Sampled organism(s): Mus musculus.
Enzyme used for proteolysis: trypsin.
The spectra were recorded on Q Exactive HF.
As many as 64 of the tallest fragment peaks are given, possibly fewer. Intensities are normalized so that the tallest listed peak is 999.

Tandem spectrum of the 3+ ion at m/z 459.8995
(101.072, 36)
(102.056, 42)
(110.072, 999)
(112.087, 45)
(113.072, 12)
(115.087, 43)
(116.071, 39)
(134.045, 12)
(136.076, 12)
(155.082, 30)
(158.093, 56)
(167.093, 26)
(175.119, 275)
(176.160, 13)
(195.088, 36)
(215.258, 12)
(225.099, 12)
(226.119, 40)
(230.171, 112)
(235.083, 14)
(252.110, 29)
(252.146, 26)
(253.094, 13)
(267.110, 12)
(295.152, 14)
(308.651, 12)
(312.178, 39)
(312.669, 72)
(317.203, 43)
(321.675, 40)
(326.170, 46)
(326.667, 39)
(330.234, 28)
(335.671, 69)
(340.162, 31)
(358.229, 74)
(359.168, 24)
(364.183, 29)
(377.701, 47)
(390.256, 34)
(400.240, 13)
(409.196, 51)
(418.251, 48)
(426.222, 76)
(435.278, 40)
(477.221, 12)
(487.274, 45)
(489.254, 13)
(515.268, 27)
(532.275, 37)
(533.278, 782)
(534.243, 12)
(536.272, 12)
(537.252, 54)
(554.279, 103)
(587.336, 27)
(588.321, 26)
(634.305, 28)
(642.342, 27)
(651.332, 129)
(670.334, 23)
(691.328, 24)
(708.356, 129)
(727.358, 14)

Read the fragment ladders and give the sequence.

With a charge of 3+, the precursor at m/z 459.8995 amounts to 1376.677 Da as a neutral molecule.

We read the y series from the C-terminus, starting from water plus a proton (19.018):
y1 175.119: +156.101 = R
y2 312.178: +137.059 = H
y3 426.222: +114.044 = N
y4 554.279: +128.057 = Q
y5 651.332: +97.053 = P
y6 708.356: +57.024 = G
From the final y ion to the full peptide (MH+): 669.33 = an open gap

Starting from a proton (1.007), the b series reads from the N-terminus:
b1 317.203: +316.196 = S with the terminal +229.16
b2 418.251: +101.048 = T
b3 533.278: +115.027 = D
b4 670.334: +137.056 = H
b5 727.358: +57.024 = G

Peptide matched to the spectrum: [TMT6plex]-STDHGPQNHR, computed mass 1376.675 Da.

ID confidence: secure
Matched peaks:
110.07 immonium H
533.28 b3
175.12 y1
651.33 y5
708.36 y6
230.17 tag ion
554.28 y4
426.22 y3
335.67 b4^2+
158.09 y1-17
537.25 y4-17
409.20 y3-17
418.25 b2
326.17 y5^2+
112.09 immonium R-17
317.20 b1
226.12 internal PQ
326.67 b4-18^2+
312.18 y2
101.07 immonium Q
195.09 internal HG
390.26 a2
340.16 internal PQN
155.08 internal GP
364.18 b5^2+
252.11 internal NH
634.31 y5-17
515.27 b3-18
642.34 a4
167.09 internal HG-28
691.33 y6-17
670.33 b4
727.36 b5
295.15 y2-17
253.09 internal DH
400.24 b2-18
477.22 internal PQNH
536.27 y4-18
225.10 internal DH-28